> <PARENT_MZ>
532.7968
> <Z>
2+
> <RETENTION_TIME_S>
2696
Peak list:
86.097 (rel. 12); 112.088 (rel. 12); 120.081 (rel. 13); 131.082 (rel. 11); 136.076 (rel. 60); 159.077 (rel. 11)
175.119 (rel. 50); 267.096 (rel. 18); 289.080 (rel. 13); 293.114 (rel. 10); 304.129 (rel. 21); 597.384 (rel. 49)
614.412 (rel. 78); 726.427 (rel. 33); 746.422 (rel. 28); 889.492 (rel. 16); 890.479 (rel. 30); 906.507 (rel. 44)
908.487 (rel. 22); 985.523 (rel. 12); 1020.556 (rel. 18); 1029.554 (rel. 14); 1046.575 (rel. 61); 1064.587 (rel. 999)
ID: GTYEGLLRR (confidence 0.90)
Formula: C46H77N15O14 | Error: +1.5 ppm | Bonds covered: 3 of 8 | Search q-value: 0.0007 | From protein: L-dopachrome tautomerase (DCT, P40126) | Location: 301-309 | Species: Homo sapiens | Measured neutral mass: 1063.579 Da | Residues the ladder does not order: G1-T2, Y3-E4, G5-R8
Interpreted peaks: 86.10 L/I immonium, 112.09 R-NH3 immonium, 131.08 a2, 136.08 Y immonium, 159.08 b2, 175.12 y1, 304.13 b3-H2O, 597.38 y5-NH3, 614.41 y5, 726.43 y6-NH3, 889.49 y7-NH3, 890.48 b8, 1064.59 parent

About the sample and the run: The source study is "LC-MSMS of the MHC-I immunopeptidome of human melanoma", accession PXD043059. Sample organism: Homo sapiens. Sample details: extract: MHC class I immunoprecipitated peptides. These are peptides measured without any protease digest. Measured on orbitrap.